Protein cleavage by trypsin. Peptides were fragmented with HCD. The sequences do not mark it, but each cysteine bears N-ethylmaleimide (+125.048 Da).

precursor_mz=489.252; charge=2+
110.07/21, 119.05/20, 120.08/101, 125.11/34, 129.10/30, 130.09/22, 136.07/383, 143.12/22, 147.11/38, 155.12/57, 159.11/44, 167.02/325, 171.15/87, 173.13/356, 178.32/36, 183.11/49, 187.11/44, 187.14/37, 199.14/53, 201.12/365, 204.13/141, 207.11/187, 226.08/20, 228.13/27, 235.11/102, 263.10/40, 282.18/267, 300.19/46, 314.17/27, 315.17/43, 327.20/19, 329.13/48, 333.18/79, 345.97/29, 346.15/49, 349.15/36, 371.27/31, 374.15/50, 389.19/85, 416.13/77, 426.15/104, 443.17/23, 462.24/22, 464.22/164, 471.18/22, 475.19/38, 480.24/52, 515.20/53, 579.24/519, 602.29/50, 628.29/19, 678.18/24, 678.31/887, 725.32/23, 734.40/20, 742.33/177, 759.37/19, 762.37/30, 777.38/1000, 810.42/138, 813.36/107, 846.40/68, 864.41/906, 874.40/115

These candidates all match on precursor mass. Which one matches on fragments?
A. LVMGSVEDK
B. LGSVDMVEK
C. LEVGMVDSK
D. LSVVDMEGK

Pick D, LSVVDMEGK. Count the b and y ions that match: 2 for A, 2 for B, 2 for C and 11 for D.

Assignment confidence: near certain
Fragment annotation: y1 +K = 147.11, y2 +G = 204.13, y3 +E = 333.18, y4 +M = 464.22, y5 +D = 579.24, y6 +V = 678.31, y7 +V = 777.38, y7^2 = 389.19, y8 +S = 864.41, b2 +LS = 201.12, b3 +V = 300.19, y1-H2O = 129.10, y1-NH3 = 130.09, y2-NH3 = 187.11, y3-H2O = 315.17, y7-H2O = 759.37, y8-H2O = 846.40, b2-H2O = 183.11, b3-H2O = 282.18, a2 = 173.13, p-H2O^2 = 480.24, internal VV-CO = 171.15, internal VV = 199.14, internal VVD = 314.17, internal VDME = 475.19